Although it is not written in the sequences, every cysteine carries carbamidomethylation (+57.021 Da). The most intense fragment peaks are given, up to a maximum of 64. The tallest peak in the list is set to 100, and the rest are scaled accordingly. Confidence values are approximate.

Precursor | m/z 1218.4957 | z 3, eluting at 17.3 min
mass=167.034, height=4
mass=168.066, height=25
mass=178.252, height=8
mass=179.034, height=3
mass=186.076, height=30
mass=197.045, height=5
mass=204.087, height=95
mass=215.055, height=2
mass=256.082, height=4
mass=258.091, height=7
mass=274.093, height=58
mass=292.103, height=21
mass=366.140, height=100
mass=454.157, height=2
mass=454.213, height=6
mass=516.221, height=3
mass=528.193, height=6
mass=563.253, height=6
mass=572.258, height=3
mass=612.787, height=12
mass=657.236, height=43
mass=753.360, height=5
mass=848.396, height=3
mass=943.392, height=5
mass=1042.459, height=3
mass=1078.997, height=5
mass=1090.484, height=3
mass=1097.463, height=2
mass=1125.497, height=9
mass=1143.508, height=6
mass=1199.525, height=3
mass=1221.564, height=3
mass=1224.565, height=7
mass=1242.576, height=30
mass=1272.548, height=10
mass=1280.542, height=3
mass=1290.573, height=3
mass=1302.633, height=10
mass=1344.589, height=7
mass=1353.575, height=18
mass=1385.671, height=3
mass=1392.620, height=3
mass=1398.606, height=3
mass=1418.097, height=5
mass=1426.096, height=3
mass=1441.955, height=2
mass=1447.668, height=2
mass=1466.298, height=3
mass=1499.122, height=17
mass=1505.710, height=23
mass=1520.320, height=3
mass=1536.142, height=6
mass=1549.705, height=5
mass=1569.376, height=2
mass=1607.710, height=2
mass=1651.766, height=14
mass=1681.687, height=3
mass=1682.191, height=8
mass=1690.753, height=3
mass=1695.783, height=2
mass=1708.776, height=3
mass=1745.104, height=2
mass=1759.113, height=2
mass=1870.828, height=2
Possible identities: none found

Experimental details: The analysed material came from Homo sapiens. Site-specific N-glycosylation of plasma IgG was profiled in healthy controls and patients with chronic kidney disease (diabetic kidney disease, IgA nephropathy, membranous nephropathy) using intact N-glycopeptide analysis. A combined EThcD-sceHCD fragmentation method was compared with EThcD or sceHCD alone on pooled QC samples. Proteins were cut into peptides with trypsin. Instrument and fragmentation method: Orbitrap Fusion Lumos, HCD.